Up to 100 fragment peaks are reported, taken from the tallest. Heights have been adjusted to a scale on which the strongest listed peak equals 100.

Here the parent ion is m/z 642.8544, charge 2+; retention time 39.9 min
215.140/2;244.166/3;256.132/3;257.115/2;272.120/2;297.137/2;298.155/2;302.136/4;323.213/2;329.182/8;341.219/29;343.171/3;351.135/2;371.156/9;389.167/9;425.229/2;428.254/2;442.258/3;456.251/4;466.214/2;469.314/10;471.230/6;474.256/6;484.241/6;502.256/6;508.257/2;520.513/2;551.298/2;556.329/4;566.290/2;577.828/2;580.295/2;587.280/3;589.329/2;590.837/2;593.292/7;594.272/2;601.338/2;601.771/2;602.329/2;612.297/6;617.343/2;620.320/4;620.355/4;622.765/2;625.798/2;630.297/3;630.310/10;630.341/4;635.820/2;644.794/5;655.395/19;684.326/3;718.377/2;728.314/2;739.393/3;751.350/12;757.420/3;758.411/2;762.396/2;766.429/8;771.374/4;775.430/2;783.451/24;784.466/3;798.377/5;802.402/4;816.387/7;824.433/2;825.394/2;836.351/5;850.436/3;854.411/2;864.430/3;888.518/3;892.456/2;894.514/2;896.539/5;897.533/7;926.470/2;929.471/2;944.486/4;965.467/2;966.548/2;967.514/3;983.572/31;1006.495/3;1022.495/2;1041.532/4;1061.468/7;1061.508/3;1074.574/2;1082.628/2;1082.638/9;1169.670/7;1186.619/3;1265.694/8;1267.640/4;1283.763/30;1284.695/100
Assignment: DSVSLQWKPPK 99%
Chemical formula: C59H93N15O17; Intensity explained: 59%; Bonds covered: 9 of 10; Observed mass: 1283.694 Da
Matched peaks: 244.166 [y2] | 302.136 [b3] | 329.182 [internal-SLQ] | 341.219 [y3] | 371.156 [b4-H2O] | 389.167 [b4] | 428.254 [internal-VSLQ] | 469.314 [y4] | 474.256 [a5] | 484.241 [b5-H2O] | 502.256 [b5] | 556.329 [internal-LQWK] | 612.297 [b6-H2O] | 630.310 [b6] | 655.395 [y5] | 766.429 [y6-NH3] | 783.451 [y6] | 798.377 [b7-H2O] | 816.387 [b7] | 896.539 [y7] | 926.470 [b8-H2O] | 944.486 [b8] | 966.548 [y8-NH3] | 983.572 [y8] | 1041.532 [b9] | 1082.638 [y9] | 1169.670 [y10] | 1284.695 [precursor]

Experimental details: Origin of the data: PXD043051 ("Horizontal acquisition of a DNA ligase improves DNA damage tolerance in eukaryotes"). Sample from Adineta vaga. Experimental condition: material: whole animal soluble protein extract. Proteins were proteolysed with trypsin. The experiment used timsTOF Pro as its mass spectrometer.